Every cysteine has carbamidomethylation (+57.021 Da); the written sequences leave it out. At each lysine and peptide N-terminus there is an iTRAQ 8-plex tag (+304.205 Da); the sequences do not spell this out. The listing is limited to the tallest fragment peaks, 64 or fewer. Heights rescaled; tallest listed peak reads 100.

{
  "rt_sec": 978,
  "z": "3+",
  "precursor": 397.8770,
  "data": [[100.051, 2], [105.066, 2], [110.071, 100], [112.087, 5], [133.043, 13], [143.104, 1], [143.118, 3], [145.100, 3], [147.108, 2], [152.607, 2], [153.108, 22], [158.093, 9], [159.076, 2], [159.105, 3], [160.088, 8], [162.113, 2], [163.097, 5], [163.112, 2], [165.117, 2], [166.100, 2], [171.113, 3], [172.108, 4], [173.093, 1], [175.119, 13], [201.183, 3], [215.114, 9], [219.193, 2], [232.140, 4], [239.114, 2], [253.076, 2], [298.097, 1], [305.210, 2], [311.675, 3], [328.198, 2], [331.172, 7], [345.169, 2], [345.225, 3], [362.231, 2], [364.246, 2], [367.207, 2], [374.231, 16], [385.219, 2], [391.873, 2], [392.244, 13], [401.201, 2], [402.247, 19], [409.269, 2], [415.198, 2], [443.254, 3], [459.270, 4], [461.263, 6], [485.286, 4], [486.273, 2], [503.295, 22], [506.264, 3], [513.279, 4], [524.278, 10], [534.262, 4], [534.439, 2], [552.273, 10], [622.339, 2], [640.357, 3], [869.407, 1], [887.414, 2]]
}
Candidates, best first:
* SCHTGLGR (99%)
Modifications: only the fixed ones
Molecular formula: C41[13C]7H82N17[15N]O15S
Calculated mass: 1190.6133 Da
Backbone bonds with an ion: 7 of 7
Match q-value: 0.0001
Neutral mass: 1190.609 Da
Order not fixed by the main ion series: none
Fragment ions: 175.119 -> y1+, 232.140 -> y2+, 345.225 -> y3+, 402.247 -> y4+, 503.295 -> y5+, 640.357 -> y6+, 392.244 -> b1+, 552.273 -> b2+, 345.169 -> b3++, 158.093 -> y1-NH3+, 215.114 -> y2-NH3+, 328.198 -> y3-NH3+, 385.219 -> y4-NH3+, 485.286 -> y5-H2O+, 486.273 -> y5-NH3+, 622.339 -> y6-H2O+, 311.675 -> y6-H2O++, 534.262 -> b2-H2O+, 415.198 -> b5-H2O++, 364.246 -> a1+, 524.278 -> a2+, 391.873 -> precursor-H2O+++, 143.118 -> int GL-CO, 159.076 -> int TG, 171.113 -> int GL, 239.114 -> int HT, 298.097 -> int CH, 110.071 -> immonium H, 112.087 -> immonium R-NH3, 133.043 -> immonium C(cam)

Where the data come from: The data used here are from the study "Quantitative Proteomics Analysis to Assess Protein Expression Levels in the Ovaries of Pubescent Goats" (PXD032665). The sample is from Capra hircus. Sample conditions: strain: Anhui white goat; material: ovary; itraq mix: prepubertal and pubertal ovaries. Protease: trypsin. The measurements were made on Q Exactive HF.